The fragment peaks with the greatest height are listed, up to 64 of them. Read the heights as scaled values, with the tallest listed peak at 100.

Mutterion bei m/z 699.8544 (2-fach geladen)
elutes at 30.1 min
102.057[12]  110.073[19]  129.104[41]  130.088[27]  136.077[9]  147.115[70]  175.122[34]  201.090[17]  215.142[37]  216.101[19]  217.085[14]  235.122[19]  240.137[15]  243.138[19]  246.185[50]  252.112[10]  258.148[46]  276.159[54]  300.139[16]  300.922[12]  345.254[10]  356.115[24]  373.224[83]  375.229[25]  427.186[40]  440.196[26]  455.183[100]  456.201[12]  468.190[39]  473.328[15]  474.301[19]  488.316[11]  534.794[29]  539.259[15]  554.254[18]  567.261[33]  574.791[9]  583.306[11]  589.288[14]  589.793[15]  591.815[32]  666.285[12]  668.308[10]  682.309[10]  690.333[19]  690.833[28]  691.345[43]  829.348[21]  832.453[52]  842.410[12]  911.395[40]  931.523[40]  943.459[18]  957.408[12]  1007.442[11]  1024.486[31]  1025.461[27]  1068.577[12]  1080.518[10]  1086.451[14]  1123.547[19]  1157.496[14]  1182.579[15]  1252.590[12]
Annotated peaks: 147.115 (y1 +K); 276.159 (y2 +E); 375.229 (y3 +V); 488.316 (y4 +L); 832.453 (y7 +TNE); 931.523 (y8 +V); 1068.577 (y9 +H); 534.794 (y9^2); 591.815 (y10^2 +N); 217.085 (b2 +SE); 468.190 (b4 +NH); 567.261 (b5 +V); 668.308 (b6 +T); 911.395 (b8 +NE); 456.201 (b8^2); 1024.486 (b9 +L); 1123.547 (b10 +V); 1252.590 (b11 +E); 129.104 (y1-H2O); 130.088 (y1-NH3); 258.148 (y2-H2O); 583.306 (y10-NH3^2); 440.196 (a4); 691.345 (precursor-NH3^2); 216.101 (internal-TN); 252.112 (internal-NH); 102.057 (imm E); 110.073 (imm H)
Shortlist: {"SENHVTNELVEK": 0.99}
Modifications: none; Elemental formula: C58H95N17O23; Theoretical neutral mass: 1397.6787 Da; Share of listed intensity explained: 49%; Cleavages seen: 9 of 11; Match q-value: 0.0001; Protein match: Helix-turn-helix domain-containing protein (RAK27_06490, A0AAW9JXR2); Taxon: Carnobacterium maltaromaticum; Residues the ladder does not order: S1-E2, N7-E8
Likely co-fragmented peptide: ELAEQYNM[Oxidation]EEK/2 at m/z 700.31, with 243.138 (b2); 666.285 (y5); 829.348 (y6); 957.408 (y7); 1086.451 (y8); 1157.496 (y9)

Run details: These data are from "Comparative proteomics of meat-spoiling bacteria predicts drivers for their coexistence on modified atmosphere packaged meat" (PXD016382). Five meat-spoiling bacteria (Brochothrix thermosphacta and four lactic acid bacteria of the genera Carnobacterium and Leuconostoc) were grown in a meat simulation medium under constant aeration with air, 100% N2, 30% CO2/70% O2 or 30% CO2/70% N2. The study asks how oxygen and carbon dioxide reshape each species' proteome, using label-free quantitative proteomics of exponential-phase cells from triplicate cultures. Sample conditions: material: bacterial cells; medium: meat simulation medium; time: exponential growth phase. Digestion of the proteins employed trypsin. Run on Q Exactive HF-X, fragmented with HCD.